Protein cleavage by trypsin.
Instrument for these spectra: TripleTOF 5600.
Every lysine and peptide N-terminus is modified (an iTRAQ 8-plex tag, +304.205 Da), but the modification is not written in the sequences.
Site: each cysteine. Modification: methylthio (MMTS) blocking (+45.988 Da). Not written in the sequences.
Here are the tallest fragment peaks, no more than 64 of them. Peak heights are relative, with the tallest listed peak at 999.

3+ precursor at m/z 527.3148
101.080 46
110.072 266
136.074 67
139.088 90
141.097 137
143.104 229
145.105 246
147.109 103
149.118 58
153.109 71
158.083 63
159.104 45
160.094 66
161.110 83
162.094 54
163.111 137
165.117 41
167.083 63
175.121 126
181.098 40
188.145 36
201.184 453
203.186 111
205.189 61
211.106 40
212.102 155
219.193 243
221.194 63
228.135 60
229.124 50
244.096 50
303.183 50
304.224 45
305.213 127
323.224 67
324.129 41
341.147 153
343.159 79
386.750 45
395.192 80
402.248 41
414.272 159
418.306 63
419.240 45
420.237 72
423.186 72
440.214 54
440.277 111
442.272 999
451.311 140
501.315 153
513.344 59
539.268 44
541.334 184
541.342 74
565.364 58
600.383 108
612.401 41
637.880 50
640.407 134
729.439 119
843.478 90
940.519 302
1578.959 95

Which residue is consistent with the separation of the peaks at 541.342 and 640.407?
Gap: 99.065 | Match: valine (V) | Residue mass: 99.068

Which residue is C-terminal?
That is arginine (R).

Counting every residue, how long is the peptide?
Its length is 11 residues.

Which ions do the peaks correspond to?
175.121 (y1), 303.183 (y2), 402.248 (y3), 501.315 (y4), 600.383 (y5), 729.439 (y6), 843.478 (y7), 940.519 (y8), 442.272 (b1), 541.342 (b2), 640.407 (b3), 414.272 (a1), 513.344 (a2), 341.147 (internal PNE), 440.214 (internal VPNE), 110.072 (immonium H), 305.213 (tag ion)

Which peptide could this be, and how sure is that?
* HVVPNEVVVQR (very strong)

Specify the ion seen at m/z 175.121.
The peak at m/z 175.121 is the ion y1, which here means the last residue (R), charge 1+.

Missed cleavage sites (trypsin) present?
Zero.

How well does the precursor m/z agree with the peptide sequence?
m/z (calc) = 527.3122; error = +4.9 ppm.

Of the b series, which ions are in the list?
b1, b2 and b3.